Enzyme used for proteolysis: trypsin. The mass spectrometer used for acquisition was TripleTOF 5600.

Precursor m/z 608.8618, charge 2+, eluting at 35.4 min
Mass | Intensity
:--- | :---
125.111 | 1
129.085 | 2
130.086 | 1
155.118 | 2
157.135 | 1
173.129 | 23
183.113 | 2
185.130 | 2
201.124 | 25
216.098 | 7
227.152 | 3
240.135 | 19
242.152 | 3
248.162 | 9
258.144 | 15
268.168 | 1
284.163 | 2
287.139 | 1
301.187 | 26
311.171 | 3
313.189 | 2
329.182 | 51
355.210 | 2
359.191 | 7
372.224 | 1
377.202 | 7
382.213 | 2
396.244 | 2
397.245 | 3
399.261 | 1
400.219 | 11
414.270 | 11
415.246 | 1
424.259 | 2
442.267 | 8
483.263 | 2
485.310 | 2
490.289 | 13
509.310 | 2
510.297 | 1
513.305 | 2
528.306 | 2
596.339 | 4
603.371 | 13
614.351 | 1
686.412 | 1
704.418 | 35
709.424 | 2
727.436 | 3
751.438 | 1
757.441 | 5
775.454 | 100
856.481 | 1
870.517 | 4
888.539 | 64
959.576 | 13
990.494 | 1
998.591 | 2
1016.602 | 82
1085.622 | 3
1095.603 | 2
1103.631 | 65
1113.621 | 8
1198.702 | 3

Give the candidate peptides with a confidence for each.
LSGAIATILETK, confident

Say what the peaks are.
130.086 y(1)-NH3; 157.135 int AI-CO; 173.129 a(2); 183.113 b(2)-H2O; 185.130 int AI; 201.124 b(2); 216.098 int SGA; 240.135 b(3)-H2O; 242.152 int GAI; 248.162 y(2); 258.144 b(3); 301.187 a(4); 311.171 b(4)-H2O; 313.189 int GAIA; 329.182 b(4); 359.191 y(3)-H2O; 377.202 y(3); 399.261 int IATI; 414.270 a(5); 424.259 b(5)-H2O; 442.267 b(5); 485.310 a(6); 490.289 y(4); 513.305 b(6); 596.339 b(7)-H2O; 603.371 y(5); 614.351 b(7); 686.412 y(6)-H2O; 704.418 y(6); 709.424 b(8)-H2O; 727.436 b(8); 757.441 y(7)-H2O; 775.454 y(7); 888.539 y(8); 959.576 y(9); 998.591 y(10)-H2O; 1016.602 y(10); 1085.622 y(11)-H2O; 1103.631 y(11)

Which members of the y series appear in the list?
y2, y3, y4, y5, y6, y7, y8, y9, y10 and y11.

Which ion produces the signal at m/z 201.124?
The ion at m/z 201.124 is b(2), corresponding to the first 2 residues (LS), charge 1+.